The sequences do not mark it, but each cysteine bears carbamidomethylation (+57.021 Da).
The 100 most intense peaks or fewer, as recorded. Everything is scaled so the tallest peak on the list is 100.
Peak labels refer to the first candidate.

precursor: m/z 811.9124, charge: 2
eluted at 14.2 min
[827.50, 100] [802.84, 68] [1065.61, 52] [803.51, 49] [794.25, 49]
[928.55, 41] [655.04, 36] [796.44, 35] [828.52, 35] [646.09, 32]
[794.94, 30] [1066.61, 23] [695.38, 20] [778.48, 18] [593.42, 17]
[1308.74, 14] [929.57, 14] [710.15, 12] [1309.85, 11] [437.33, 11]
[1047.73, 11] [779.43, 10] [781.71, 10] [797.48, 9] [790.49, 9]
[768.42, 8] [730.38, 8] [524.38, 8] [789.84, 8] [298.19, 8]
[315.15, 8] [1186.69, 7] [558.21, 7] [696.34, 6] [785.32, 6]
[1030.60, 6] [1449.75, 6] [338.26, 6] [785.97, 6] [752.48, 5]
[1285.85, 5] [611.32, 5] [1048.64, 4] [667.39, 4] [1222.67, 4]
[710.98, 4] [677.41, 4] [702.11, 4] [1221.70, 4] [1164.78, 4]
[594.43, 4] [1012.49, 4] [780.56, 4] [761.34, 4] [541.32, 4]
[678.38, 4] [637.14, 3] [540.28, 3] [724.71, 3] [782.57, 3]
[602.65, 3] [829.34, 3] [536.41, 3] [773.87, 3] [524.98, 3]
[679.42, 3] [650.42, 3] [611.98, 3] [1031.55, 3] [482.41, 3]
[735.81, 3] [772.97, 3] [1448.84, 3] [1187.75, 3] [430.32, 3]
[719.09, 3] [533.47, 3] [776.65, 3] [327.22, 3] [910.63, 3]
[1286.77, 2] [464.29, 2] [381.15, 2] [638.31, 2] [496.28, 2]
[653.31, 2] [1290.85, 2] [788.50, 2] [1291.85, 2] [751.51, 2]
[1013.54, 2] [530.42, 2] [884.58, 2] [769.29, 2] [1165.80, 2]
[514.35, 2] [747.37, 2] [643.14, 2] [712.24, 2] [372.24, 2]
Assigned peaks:
338.26	y2
437.33	y3
536.41	y4
593.42	y5
730.38	y6
827.50	y7
928.55	y8
1065.61	y9
1164.78	y10
1221.70	y11
1308.74	y12
655.04	y12++
315.15	b2
695.38	b6
796.44	b7
1030.60	b9
1186.69	b11
1448.84	b13
910.63	y8-H2O
524.38	y9-H2O++
646.09	y12-H2O++
710.15	y13-H2O++
298.19	b2-NH3
540.28	b5-H2O
541.32	b5-NH3
677.41	b6-H2O
778.48	b7-H2O
1012.49	b9-H2O
530.42	a5
667.39	a6
768.42	a7
802.84	precursor-H2O++
594.43	y5 iso1
696.34	b6 iso1
797.48	b7 iso1
828.52	y7 iso1
929.57	y8 iso1
1031.55	b9 iso1
1066.61	y9 iso1
1165.80	y10 iso1
1187.75	b11 iso1
1309.85	y12 iso1
Possible identities:
1) WQSGVHTPHGVVYR 99%
Chemical formula: C74H107N23O19
Mass error: -0.7 ppm
Intensity explained: 66%
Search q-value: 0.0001
Source protein: Uncharacterized protein (Tb06.3A7.1270, Q585A3)
Protein positions: 53-66
Protein's organism: Trypanosoma brucei
Residues whose order the peaks leave open: W1-Q2

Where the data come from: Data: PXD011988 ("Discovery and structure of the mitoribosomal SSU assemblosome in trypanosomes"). Species of origin: Trypanosoma brucei brucei TREU927. Experimental condition: strain: TREU927; material: affinity-purified mitoribosomal small subunit assembly intermediate. Proteolytic enzyme: trypsin. Instrument of acquisition: LTQ Orbitrap Elite. Fragment m/z values are accurate only to about 0.5.